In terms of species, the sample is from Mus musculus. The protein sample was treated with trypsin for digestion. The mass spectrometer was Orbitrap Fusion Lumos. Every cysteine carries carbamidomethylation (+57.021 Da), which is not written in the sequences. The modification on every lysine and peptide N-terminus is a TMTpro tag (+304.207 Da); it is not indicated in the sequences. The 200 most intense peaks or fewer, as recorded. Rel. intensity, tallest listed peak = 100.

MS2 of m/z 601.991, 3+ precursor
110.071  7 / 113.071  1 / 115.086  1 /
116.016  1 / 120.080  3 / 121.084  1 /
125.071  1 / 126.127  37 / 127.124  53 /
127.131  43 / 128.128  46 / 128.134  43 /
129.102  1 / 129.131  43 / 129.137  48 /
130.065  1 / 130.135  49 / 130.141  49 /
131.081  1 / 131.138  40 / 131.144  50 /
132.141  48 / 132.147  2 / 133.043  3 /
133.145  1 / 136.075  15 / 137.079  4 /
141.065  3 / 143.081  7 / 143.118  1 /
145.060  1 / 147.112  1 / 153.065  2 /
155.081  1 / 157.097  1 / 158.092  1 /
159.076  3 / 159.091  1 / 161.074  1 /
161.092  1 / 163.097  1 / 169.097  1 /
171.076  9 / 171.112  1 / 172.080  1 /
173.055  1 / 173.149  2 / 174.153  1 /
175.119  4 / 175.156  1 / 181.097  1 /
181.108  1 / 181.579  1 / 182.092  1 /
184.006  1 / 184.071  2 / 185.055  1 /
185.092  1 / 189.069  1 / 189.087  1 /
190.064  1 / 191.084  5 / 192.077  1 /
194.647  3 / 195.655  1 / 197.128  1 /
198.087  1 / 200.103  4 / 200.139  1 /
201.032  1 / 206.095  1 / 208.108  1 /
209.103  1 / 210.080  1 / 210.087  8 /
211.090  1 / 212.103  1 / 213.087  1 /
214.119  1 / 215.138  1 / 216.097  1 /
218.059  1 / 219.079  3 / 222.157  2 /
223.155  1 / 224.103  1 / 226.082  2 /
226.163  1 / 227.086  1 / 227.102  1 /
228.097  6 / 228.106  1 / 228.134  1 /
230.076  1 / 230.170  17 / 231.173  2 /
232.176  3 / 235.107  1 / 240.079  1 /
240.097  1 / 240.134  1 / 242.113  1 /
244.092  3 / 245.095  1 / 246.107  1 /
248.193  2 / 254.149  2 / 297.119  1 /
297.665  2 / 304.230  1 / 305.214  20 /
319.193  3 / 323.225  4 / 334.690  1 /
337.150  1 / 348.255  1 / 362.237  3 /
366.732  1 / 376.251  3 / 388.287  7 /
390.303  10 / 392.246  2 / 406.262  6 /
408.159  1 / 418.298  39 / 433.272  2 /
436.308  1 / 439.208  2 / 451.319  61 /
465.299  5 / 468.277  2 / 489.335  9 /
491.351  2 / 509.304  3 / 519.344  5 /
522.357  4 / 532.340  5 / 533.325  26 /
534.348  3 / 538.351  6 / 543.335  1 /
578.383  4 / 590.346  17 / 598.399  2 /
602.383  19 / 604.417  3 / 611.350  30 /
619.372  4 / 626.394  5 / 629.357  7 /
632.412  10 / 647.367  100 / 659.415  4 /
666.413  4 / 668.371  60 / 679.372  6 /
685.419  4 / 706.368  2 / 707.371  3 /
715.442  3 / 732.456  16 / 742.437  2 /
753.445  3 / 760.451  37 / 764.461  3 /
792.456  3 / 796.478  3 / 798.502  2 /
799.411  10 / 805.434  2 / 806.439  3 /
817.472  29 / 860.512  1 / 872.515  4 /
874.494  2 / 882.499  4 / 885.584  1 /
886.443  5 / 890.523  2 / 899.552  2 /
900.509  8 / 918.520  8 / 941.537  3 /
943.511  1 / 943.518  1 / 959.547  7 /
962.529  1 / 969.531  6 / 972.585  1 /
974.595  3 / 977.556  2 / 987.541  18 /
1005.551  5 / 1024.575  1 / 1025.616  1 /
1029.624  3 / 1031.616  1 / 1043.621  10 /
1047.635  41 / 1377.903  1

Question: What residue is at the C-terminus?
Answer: Lysine, written K.

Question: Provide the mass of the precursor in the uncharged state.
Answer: 1802.951 Da, obtained as 3 × (m/z − 1.00728).

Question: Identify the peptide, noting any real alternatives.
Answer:
#1 LN(+0.98)GGLGTSMGCK [98%]

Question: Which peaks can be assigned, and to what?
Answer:
* 126.127 = reporter ion
* 127.124 = reporter ion
* 127.131 = reporter ion
* 128.128 = reporter ion
* 128.134 = reporter ion
* 129.131 = reporter ion
* 129.137 = reporter ion
* 130.135 = reporter ion
* 130.141 = reporter ion
* 131.081 = GT-CO internal
* 131.138 = reporter ion
* 131.144 = reporter ion
* 132.141 = reporter ion
* 132.147 = reporter ion
* 133.043 = imm(C(cam))
* 133.145 = reporter ion
* 141.065 = GT-H2O internal
* 143.118 = GL-CO internal
* 145.060 = N(+0.98)G-CO internal
* 159.076 = GT internal
* 161.074 = MG-CO internal
* 161.092 = TS-CO internal
* 171.076 = TS-H2O internal
* 171.112 = GL internal
* 172.080 = TS-H2O internal+i
* 173.055 = N(+0.98)G internal
* 189.069 = MG internal
* 189.087 = TS internal
* 190.064 = GC-CO internal
* 191.084 = SM-CO internal
* 218.059 = GC internal
* 219.079 = SM internal
* 226.163 = y1(2+)
* 228.097 = GTS-H2O internal
* 228.134 = GGL internal
* 230.076 = N(+0.98)GG internal
* 246.107 = GTS internal
* 297.665 = y2-NH3(2+)
* 305.214 = tag ion
* 334.690 = y3(2+)
* 390.303 = a1
* 418.298 = b1
* 451.319 = y1
* 533.325 = b2
* 590.346 = b3
* 611.350 = y2
* 619.372 = a4
* 629.357 = b4-H2O
* 647.367 = b4
* 668.371 = y3
* 732.456 = a5
* 742.437 = b5-H2O
* 760.451 = b5
* 799.411 = y4
* 817.472 = b6
* 886.443 = y5
* 890.523 = a7
* 900.509 = b7-H2O
* 918.520 = b7
* 977.556 = a8
* 987.541 = b8-H2O
* 1005.551 = b8

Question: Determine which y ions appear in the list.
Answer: y1, y2, y3, y4 and y5.

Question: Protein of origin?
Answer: UTP--glucose-1-phosphate uridylyltransferase (Ugp2, Q91ZJ5), residues 113 to 124.

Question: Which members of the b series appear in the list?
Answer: b1, b2, b3, b4, b5, b6, b7 and b8.

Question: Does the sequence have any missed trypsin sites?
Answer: No missed sites.